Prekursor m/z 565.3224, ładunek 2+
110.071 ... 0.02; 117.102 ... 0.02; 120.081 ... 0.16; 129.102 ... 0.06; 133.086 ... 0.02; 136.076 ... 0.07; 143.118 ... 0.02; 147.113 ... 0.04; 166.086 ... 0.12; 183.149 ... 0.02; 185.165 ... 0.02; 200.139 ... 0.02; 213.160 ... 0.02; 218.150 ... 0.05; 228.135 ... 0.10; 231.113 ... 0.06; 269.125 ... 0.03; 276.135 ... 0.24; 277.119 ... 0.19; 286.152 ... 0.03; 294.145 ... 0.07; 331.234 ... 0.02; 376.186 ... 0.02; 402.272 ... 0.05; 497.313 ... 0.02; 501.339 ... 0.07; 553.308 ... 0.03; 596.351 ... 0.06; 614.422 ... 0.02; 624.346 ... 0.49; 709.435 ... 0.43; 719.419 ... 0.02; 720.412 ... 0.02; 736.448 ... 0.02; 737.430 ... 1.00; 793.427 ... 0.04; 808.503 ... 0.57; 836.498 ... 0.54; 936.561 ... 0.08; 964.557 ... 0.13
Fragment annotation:
immonium F 120.08
y1 166.09
internal-IV-CO 185.17
internal-VQ-CO 200.14
internal-IV 213.16
internal-VQ 228.14
b2-NH3 269.13
y2-H2O 276.14
y2-NH3 277.12
b2 286.15
y2 294.15
y3-NH3 376.19
b5 553.31
a6 596.35
b6 624.35
a7 709.44
b7-H2O 719.42
b7 737.43
a8 808.50
b8 836.50
a9 936.56
b9 964.56
Sequence: ERPIGAIVQF [confident]
Modified residues: none
Intensity explained: 87%
Backbone bonds with an ion: 6 of 9
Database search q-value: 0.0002
Cleavage: one end was not made by the enzyme

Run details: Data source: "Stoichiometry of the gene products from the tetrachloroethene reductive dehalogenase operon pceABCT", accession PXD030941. Enzyme: trypsin. The measurements were made on Orbitrap Exploris 480.